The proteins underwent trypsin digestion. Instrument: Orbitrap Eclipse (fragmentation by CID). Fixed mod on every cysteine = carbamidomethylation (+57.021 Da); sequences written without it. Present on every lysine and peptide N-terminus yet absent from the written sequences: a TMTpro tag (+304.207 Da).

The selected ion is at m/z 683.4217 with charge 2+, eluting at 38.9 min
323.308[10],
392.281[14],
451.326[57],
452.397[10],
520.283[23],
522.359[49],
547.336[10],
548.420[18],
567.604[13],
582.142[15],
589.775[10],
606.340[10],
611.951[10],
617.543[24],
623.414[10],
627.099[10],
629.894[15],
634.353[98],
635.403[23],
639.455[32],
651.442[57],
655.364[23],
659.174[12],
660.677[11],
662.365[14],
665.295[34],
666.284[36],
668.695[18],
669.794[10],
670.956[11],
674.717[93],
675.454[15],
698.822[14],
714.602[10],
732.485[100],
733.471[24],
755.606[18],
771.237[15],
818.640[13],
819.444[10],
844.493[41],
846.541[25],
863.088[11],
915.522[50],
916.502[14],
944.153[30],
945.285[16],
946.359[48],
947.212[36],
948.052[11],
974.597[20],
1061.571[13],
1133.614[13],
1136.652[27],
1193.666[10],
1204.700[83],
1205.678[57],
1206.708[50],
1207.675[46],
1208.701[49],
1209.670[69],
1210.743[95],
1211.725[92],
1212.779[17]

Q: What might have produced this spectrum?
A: SQNPLAK - very high

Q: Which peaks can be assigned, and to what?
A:
mz,ion
732.485,y4+
634.353,b3+
451.326,y1+
915.522,b6+
522.359,y2+
844.493,b5+
846.541,y5+
974.597,y6+
606.340,a3+

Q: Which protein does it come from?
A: Rod cGMP-specific 3',5'-cyclic phosphodiesterase subunit alpha (PDE6A, P16499), residues 614 to 620; number of other genes with the same peptide: 1.

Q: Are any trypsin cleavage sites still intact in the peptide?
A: Missed sites: 0.

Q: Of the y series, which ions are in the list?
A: y1, y2, y4, y5 and y6.

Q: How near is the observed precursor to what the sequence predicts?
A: Calculation gives m/z 683.4209, hence an error of +1.1 ppm.